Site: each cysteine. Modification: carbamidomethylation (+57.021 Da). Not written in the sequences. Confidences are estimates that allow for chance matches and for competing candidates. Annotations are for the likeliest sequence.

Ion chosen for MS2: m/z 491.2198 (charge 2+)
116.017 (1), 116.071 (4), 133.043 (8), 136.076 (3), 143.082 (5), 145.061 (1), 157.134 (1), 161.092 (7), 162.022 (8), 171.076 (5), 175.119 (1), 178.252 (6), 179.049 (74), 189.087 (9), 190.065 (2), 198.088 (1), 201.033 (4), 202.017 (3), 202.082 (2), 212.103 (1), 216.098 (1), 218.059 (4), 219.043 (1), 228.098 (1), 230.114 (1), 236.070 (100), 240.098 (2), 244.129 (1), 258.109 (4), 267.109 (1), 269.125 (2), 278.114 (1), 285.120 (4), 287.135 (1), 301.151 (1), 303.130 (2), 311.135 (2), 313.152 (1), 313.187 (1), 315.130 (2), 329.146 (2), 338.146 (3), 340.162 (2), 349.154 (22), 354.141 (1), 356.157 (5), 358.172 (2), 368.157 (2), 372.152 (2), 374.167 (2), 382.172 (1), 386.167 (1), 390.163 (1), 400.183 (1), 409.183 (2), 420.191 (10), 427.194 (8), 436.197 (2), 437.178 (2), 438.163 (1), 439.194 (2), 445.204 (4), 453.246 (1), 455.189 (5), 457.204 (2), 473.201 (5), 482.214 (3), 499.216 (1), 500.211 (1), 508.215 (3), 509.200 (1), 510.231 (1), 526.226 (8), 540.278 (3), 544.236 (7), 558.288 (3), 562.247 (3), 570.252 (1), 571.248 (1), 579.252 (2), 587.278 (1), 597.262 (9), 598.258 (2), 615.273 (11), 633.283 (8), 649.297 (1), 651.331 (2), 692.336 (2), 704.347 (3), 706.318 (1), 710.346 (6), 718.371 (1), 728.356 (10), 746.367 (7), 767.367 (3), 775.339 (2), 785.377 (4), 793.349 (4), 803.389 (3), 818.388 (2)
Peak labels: 179.049 y1 +C, 236.070 y2 +G, 349.154 y3 +L, 420.191 y4 +A, 649.297 y7 +GTA, 706.318 y8 +G, 793.349 y9 +S, 189.087 b2 +ST, 390.163 b5 +SGG, 562.247 b7 +TA, 633.283 b8 +A, 746.367 b9 +L, 803.389 b10 +G, 218.059 y2-18, 775.339 y9-18, 171.076 b2-18, 258.109 b3-18, 315.130 b4-18, 372.152 b5-18, 473.201 b6-18, 544.236 b7-18, 615.273 b8-18, 728.356 b9-18, 785.377 b10-18, 161.092 a2, 718.371 a9, 482.214 precursor-18^2+, 143.082 internal AA, 145.061 internal SG, 198.088 internal GGT-18, 202.082 internal SGG, 212.103 internal GTA-18, 216.098 internal GGT, 230.114 internal GTA, 244.129 internal TAA, 287.135 internal GGTA, 301.151 internal GTAA, 303.130 internal TSGG, 313.187 internal AALG, 133.043 imm. C(cam)
Best match: STSGGTAALGC (prob. 0.99)
Formula: C37H64N12O17S
Calculated monoisotopic mass: 980.4233 Da
Intensity explained: 68%
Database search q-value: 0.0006
Cleavage: one end was not made by the enzyme

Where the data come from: The biological source of the sample is Homo sapiens. Sample details: material: blood plasma IgG; clinical group: healthy control. The sample was digested using trypsin. The fragmentation method was HCD, and the measurements were made on Orbitrap Fusion Lumos.